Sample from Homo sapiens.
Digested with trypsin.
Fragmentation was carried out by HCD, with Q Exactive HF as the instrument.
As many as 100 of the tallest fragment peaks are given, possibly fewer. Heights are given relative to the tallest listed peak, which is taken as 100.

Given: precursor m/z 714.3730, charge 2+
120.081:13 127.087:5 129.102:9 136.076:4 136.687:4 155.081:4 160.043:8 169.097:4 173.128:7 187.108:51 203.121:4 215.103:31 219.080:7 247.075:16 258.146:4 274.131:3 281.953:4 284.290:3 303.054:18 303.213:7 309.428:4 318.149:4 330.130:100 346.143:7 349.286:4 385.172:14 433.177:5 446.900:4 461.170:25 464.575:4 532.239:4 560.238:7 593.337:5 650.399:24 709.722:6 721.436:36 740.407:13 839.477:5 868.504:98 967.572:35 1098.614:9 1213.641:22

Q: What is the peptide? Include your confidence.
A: DVDMVFASFIRK
Probability: 0.99

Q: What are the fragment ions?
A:
120.081,Imm-F
129.102,y1-H2O
187.108,a2
215.103,b2
219.080,internal DM-CO
247.075,internal DM
303.213,y2
330.130,b3
346.143,internal VDM
433.177,a4
461.170,b4
560.238,b5
650.399,y5
721.436,y6
868.504,y7
967.572,y8
1098.614,y9
1213.641,y10